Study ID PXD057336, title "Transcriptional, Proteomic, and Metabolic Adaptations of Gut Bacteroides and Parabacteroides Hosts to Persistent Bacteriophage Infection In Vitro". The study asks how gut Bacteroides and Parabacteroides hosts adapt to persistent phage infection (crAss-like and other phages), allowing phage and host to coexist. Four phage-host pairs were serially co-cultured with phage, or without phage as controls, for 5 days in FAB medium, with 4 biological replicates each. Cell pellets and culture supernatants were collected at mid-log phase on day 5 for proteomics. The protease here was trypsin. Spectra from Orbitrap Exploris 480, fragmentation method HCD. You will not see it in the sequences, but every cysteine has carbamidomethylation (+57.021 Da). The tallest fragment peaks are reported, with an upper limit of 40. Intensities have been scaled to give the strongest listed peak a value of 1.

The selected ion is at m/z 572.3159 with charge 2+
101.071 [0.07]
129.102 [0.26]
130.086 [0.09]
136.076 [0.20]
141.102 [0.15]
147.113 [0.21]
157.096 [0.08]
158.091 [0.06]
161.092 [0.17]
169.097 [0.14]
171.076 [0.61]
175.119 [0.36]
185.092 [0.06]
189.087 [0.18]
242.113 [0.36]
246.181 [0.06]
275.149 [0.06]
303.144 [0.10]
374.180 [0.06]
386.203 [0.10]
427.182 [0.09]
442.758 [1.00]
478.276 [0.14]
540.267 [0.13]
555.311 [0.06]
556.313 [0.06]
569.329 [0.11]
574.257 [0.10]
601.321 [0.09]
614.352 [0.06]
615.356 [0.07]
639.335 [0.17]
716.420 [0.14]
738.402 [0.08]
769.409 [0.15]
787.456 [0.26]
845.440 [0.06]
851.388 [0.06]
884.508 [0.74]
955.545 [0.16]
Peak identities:
y1 +K 147.113
y2 +V 246.181
y6 716.420
y7 +A 787.456
y8 +P 884.508
y8^2 442.758
y9 +A 955.545
y9^2 478.276
b2 +TS 189.087
y1-18 129.102
y1-17 130.086
b2-18 171.076
b3-18 242.113
a2 161.092
AP-28 internal 141.102
AP internal 169.097
PAEE internal 427.182
PAEEI internal 540.267
PAEEIV internal 639.335
Putative peptide: TSAPAEEIVVK (almost certain)
Theoretical neutral mass: 1142.6183 Da; Error: -0.9 ppm; Share of listed intensity explained: 71%; Order not shown by the fragments: T1-S2, E6-V9